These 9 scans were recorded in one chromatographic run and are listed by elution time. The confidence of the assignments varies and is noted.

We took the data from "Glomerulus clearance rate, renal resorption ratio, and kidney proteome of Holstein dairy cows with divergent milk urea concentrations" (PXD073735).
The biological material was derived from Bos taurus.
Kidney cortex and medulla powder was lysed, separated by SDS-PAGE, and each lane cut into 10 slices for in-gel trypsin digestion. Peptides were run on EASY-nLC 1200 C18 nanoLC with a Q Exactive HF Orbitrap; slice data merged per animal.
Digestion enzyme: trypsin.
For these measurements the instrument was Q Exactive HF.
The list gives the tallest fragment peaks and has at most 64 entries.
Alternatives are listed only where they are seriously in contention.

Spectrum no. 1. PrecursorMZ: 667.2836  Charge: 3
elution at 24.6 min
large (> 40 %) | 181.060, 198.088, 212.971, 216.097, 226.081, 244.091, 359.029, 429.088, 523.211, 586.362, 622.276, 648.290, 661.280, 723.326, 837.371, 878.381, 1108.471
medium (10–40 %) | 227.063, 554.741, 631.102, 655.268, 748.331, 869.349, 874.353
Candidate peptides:
- QDPYSKGDPC[+71.0371]NTVC[+71.0371]C[+71.0371]R selected as M+1: 0.70
- Q[+0.9840]DPYSKGDPC[+71.0371]NTVC[+71.0371]C[+71.0371]R: 0.15
A deamidated peptide is hard to tell from a heavier isotope of the unmodified one.
Peak identities under the best match: 523.21 [y3], 622.28 [y4], 723.33 [y5], 837.37 [y6], 1108.47 [y8], 554.74 [y8 2+], 748.33 [y12 2+], 878.38 [y14 2+], 244.09 [b2], 226.08 [b2-H2O], 227.06 [b2-NH3], 874.35 [b8-NH3], 216.10 [a2], 661.28 [p-NH3 3+]

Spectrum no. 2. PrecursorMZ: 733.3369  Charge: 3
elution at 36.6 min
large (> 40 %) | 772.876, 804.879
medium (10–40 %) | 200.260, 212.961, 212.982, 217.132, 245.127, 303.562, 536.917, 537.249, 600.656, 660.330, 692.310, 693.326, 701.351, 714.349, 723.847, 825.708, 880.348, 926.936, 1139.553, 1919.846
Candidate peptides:
- ADASPFPGAPM[+15.9949]PSASHGPETTR selected as M+1: 0.60
Peak identities: 660.33 [y6], 1139.55 [y11], 692.31 [y13 2+], 804.88 [y16 2+], 926.94 [y18 2+], 772.88 [y16-CH4SO 2+]

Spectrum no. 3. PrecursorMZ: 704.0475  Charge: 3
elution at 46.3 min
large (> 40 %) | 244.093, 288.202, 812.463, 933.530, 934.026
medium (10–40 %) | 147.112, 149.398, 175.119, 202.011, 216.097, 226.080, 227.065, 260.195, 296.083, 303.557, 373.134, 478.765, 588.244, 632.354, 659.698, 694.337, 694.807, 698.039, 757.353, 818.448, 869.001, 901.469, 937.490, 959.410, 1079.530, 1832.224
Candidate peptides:
- DQEIVRPLEKENQELLR selected as M+1: 0.90
Modifications: none
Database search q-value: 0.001
Peak identities: 175.12 [y1], 288.20 [y2], 901.47 [y7], 812.46 [y13 2+], 869.00 [y14 2+], 933.53 [y15 2+], 244.09 [b2], 373.13 [b3], 226.08 [b2-H2O], 227.07 [b2-NH3], 216.10 [a2], 698.04 [p-NH3 3+], 934.03 [y15 2+ M+1]

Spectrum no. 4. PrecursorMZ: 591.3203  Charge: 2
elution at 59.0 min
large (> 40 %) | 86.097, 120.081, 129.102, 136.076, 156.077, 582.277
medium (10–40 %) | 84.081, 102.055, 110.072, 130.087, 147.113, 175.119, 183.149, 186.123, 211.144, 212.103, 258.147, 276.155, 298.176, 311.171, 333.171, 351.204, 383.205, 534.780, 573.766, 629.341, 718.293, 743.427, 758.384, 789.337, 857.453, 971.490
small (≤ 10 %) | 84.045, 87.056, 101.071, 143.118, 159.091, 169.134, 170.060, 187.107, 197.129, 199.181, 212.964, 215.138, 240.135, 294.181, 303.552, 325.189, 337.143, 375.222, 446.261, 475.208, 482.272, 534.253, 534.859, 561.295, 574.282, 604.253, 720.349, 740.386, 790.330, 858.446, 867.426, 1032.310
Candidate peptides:
- LPNVEFVGGLH: 0.99
Modifications: none
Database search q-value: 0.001
Peak identities: 156.08 [y1], 383.21 [y4], 482.27 [y5], 629.34 [y6], 758.38 [y7], 857.45 [y8], 971.49 [y9], 534.78 [y10 2+], 211.14 [b2], 325.19 [b3], 183.15 [a2], 311.17 [int(PNV)], 84.05 [E-H2O immonium], 86.10 [L/I immonium], 87.06 [N immonium], 102.06 [E immonium], 110.07 [H immonium], 120.08 [F immonium]

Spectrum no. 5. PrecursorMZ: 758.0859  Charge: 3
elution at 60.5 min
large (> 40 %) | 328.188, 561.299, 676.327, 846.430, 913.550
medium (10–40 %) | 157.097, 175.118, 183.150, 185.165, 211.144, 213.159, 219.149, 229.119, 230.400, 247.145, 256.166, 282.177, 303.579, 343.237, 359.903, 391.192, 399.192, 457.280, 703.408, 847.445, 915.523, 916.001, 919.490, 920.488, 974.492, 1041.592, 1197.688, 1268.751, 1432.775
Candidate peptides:
- LDVLVNN[+0.9840]AYAGVQPILNNSKK selected as M+1: 0.45
- LDVLVN[+0.9840]NAYAGVQPILNNSKK selected as M+1: 0.40
Peak identities under the best match: 703.41 [y6], 913.55 [y8], 457.28 [y8 2+], 1041.59 [y9], 1197.69 [y11], 1268.75 [y12], 916.00 [y17 2+], 229.12 [b2], 328.19 [b3]

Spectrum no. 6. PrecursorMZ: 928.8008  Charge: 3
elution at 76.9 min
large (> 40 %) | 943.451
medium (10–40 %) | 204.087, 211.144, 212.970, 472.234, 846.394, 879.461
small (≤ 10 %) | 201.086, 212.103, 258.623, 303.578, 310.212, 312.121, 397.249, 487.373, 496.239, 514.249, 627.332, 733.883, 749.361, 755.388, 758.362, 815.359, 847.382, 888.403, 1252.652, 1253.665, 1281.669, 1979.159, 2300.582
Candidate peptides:
- EAEALLQSMGLTAESPIVPPPM[+15.9949]SPSSK selected as M+1: 0.90
Modifications: oxidation on M22
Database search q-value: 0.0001
Peak identities: 749.36 [y7], 846.39 [y8], 943.45 [y9], 472.23 [y9 2+], 1252.65 [y12], 201.09 [b2], 514.25 [b5], 627.33 [b6], 755.39 [b7], 312.12 [b3-H2O], 496.24 [b5-H2O], 211.14 [int(PI)], 310.21 [int(PIV)], 1253.67 [y12 M+1]

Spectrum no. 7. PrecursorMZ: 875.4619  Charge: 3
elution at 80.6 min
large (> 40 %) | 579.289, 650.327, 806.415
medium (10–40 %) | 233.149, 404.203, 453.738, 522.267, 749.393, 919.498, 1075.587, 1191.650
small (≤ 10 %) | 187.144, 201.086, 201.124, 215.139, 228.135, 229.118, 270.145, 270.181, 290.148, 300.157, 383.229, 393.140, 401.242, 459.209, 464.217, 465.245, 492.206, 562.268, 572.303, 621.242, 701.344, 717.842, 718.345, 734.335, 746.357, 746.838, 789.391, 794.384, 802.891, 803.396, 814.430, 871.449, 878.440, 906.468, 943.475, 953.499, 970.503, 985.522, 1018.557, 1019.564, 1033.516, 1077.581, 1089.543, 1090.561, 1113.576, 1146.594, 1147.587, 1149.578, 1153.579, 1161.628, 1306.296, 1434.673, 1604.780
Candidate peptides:
- GGYDVEIKNITDELGVLGVAGPYSR selected as M+2: 0.90
Modifications: none
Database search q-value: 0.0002
Peak identities: 522.27 [y4], 579.29 [y5], 290.15 [y5 2+], 650.33 [y6], 749.39 [y7], 806.42 [y8], 919.50 [y9], 1075.59 [y11], 393.14 [b4], 492.21 [b5], 734.34 [b7], 1434.67 [b13], 717.84 [b13 2+], 1604.78 [b15], 802.89 [b15 2+], 789.39 [y8-NH3], 794.38 [b15-NH3 2+], 1090.56 [b22-H2O 2+], 464.22 [a5], 187.14 [int(IT-CO)], 201.12 [int(VE-CO)], 215.14 [int(IT)], 228.14 [int(NI)], 229.12 [int(VE)], 270.18 [int(LGV)], 300.16 [int(ELG)], 459.21 [int(ITDE)], 718.35 [b13 2+ M+1], 803.40 [b15 2+ M+1]

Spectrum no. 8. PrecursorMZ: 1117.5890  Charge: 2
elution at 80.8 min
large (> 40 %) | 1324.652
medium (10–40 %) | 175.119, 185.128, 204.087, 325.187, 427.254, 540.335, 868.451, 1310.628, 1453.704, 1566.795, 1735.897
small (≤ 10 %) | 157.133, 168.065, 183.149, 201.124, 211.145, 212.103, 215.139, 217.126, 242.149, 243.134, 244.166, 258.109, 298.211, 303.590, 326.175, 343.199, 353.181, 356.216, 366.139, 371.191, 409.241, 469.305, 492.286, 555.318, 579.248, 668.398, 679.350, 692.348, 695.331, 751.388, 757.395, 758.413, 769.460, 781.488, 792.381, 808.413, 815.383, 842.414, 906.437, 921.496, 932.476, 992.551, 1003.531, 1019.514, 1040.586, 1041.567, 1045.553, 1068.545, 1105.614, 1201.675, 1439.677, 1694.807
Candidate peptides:
- ALLELQLEPE[+14.0157]ELYQTFQR: 0.40
- ALLELQLEPEE[+14.0157]LYQTFQR: 0.40
Same sequence; the site is what is uncertain.
Peak identities under the best match: 175.12 [y1], 679.35 [y5], 842.41 [y6], 1324.65 [y10], 1453.70 [y11], 185.13 [b2], 298.21 [b3], 427.25 [b4], 540.34 [b5], 668.40 [b6], 781.49 [b7], 409.24 [b4-H2O], 157.13 [a2], 215.14 [int(LE-CO)], 242.15 [int(LQ)], 243.13 [int(LE)], 353.18 [int(ELQ-H2O)], 356.22 [int(LLE)], 371.19 [int(ELQ)], 469.31 [int(LLEL)]

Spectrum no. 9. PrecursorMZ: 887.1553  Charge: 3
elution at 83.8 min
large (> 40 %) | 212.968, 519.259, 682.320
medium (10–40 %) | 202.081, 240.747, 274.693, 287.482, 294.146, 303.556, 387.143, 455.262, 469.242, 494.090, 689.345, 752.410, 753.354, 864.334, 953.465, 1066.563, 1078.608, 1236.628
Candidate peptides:
- SNPGIIGLGGLVSSVAGIITVAYPQM[+15.9949]K selected as M+1: 0.90
Modifications: oxidation on M26
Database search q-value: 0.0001
Peak identities: 294.15 [y2], 519.26 [y4], 682.32 [y5], 753.35 [y6], 953.47 [y8], 1066.56 [y9], 202.08 [b2], 469.24 [b5], 752.41 [b8], 1078.61 [b12]